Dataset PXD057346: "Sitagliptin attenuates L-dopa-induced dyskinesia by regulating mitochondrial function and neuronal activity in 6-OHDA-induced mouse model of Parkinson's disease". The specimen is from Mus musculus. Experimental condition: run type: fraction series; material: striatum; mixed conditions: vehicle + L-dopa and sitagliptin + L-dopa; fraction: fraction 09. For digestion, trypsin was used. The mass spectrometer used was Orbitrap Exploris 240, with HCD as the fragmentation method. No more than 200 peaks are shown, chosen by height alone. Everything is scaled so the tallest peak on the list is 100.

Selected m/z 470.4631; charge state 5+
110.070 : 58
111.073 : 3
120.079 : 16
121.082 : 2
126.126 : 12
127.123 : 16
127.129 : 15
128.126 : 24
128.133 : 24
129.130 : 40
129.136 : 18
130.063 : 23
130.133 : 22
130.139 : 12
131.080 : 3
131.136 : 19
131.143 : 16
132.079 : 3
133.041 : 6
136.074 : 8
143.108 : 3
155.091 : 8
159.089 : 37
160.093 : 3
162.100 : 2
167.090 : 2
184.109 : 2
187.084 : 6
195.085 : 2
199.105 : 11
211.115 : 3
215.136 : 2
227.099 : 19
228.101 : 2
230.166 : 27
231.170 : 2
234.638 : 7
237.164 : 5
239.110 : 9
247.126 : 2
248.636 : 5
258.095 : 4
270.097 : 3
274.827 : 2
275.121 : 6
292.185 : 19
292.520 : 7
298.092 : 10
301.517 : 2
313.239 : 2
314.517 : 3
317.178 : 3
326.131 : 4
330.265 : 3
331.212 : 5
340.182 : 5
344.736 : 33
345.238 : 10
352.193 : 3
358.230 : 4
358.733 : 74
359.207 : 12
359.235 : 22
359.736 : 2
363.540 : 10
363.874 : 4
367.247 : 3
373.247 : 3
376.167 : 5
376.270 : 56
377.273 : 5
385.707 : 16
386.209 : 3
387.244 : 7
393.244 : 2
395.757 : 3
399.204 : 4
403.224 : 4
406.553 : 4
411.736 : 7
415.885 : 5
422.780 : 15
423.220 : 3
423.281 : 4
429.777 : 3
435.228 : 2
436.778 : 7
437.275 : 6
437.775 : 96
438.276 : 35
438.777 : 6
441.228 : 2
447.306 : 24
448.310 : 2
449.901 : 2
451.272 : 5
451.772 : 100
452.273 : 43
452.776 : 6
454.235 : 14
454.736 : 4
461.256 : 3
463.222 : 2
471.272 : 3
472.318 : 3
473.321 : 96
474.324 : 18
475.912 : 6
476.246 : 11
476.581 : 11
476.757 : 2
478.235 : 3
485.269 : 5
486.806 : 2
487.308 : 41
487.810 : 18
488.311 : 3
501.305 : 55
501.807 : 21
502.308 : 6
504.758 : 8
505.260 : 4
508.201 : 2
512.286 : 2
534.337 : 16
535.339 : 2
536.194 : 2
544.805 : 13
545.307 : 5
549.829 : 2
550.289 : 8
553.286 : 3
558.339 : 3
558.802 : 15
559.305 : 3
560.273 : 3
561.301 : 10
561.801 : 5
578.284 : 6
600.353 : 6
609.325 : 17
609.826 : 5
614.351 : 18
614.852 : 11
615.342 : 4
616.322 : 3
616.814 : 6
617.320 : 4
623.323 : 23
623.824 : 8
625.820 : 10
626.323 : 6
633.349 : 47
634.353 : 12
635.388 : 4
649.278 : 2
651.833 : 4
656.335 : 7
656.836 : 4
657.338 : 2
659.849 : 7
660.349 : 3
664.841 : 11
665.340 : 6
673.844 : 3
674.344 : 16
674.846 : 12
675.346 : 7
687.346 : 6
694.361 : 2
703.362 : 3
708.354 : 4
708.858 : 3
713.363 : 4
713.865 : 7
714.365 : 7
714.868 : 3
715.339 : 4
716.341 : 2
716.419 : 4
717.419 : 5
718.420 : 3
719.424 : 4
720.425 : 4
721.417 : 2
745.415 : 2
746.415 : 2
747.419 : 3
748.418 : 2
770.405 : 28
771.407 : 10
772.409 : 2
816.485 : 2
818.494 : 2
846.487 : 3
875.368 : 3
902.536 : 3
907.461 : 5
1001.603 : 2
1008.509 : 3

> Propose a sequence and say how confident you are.
(+229.16)-EK(+229.16)WVPEITHHC(+57.02)PK(+229.16) (prob. 99%)

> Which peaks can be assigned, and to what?
376.270 -> y1; 473.321 -> y2; 237.164 -> y2(2+); 633.349 -> y3; 317.178 -> y3(2+); 770.405 -> y4; 385.707 -> y4(2+); 907.461 -> y5; 454.235 -> y5(2+); 1008.509 -> y6; 504.758 -> y6(2+); 561.301 -> y7(2+); 625.820 -> y8(2+); 674.344 -> y9(2+); 449.901 -> y9(3+); 359.207 -> b1; 358.733 -> b2(2+); 902.536 -> b3; 451.772 -> b3(2+); 1001.603 -> b4; 501.305 -> b4(2+); 549.829 -> b5(2+); 614.351 -> b6(2+); 721.417 -> b8(2+); 615.342 -> y3-H2O; 616.322 -> y3-NH3; 616.814 -> y8-H2O(2+); 331.212 -> a1; 199.105 -> internal PE-CO; 211.115 -> internal TH-CO; 215.136 -> internal IT; 227.099 -> internal PE; 239.110 -> internal TH; 247.126 -> internal HH-CO; 270.097 -> internal HC(+57.02)-CO; 275.121 -> internal HH; 298.092 -> internal HC(+57.02); 340.182 -> internal PEI; 352.193 -> internal ITH; 376.167 -> internal THH; 441.228 -> internal PEIT; 536.194 -> internal THHC(+57.02); 578.284 -> internal PEITH; 715.339 -> internal PEITHH; 110.070 -> imm H; 133.041 -> imm C(cam); 159.089 -> imm W; 230.166 -> tag ion; 126.126 -> reporter ion; 127.123 -> reporter ion; 127.129 -> reporter ion; 128.126 -> reporter ion; 128.133 -> reporter ion; 129.130 -> reporter ion; 129.136 -> reporter ion; 130.133 -> reporter ion; 130.139 -> reporter ion; 131.136 -> reporter ion; 131.143 -> reporter ion; 111.073 -> imm H 13C; 160.093 -> imm W 13C; 228.101 -> internal PE 13C; 231.170 -> tag ion 13C; 359.235 -> b2(2+) 13C; 359.736 -> b2(2+) 13C2; 377.273 -> y1 13C; 386.209 -> y4(2+) 13C; 452.273 -> b3(2+) 13C; 452.776 -> b3(2+) 13C2; 454.736 -> y5(2+) 13C; 474.324 -> y2 13C; 501.807 -> b4(2+) 13C; 502.308 -> b4(2+) 13C2; 505.260 -> y6(2+) 13C; 561.801 -> y7(2+) 13C; 614.852 -> b6(2+) 13C; 617.320 -> y8-H2O(2+) 13C; 626.323 -> y8(2+) 13C; 634.353 -> y3 13C; 674.846 -> y9(2+) 13C; 675.346 -> y9(2+) 13C2; 716.341 -> internal PEITHH 13C; 771.407 -> y4 13C; 772.409 -> y4 13C2